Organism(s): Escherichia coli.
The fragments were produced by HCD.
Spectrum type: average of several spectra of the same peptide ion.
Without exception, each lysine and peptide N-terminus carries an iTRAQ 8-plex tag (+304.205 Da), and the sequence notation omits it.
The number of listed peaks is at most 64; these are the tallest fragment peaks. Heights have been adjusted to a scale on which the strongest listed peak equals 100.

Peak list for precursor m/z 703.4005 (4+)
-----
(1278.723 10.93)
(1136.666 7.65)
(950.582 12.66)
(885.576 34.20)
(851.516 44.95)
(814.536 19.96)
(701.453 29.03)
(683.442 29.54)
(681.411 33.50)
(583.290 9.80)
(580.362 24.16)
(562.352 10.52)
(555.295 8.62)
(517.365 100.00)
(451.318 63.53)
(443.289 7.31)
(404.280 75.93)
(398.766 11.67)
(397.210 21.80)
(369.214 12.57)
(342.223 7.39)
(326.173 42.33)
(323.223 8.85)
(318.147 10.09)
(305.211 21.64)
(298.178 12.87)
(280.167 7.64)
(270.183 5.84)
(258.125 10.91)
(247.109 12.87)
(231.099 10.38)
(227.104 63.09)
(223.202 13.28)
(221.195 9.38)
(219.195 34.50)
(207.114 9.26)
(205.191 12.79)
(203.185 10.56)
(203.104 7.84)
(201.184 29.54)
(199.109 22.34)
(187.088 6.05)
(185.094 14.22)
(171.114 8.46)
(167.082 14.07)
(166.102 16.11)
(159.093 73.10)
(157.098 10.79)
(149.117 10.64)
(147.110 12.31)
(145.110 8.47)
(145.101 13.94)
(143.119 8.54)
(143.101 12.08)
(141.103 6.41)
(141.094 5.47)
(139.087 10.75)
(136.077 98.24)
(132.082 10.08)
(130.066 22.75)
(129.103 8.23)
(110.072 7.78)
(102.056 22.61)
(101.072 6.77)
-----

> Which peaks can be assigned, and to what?
451.318: y1 | 580.362: y2 | 681.411: y3 | 851.516: y5 | 950.582: y6 | 1136.666: y7 | 404.280: b1 | 517.365: b2 | 701.453: b4 | 814.536: b5 | 885.576: b6 | 1278.723: b9 | 562.352: y2-H2O | 683.442: b4-H2O | 129.103: internal VG-CO | 143.119: internal VA-CO | 157.098: internal VG | 167.082: internal PS-H2O | 171.114: internal VA | 185.094: internal PS | 199.109: internal EP-CO | 203.104: internal TE-CO | 227.104: internal EP | 231.099: internal TE | 258.125: internal AW | 270.183: internal VGL | 280.167: internal IPS-H2O | 298.178: internal IPS | 326.173: internal PEV | 369.214: internal PSIA | 397.210: internal PEVA | 583.290: internal PEVAW | 102.056: imm(E) | 136.077: imm(Y) | 159.093: imm(W) | 305.211: tag ion

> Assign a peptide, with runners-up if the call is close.
VIPSIAYTEPEVAWVGLTEK (99%)

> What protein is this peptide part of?
Dihydrolipoyl dehydrogenase (lpdA, P0A9P0), residues 346 to 365.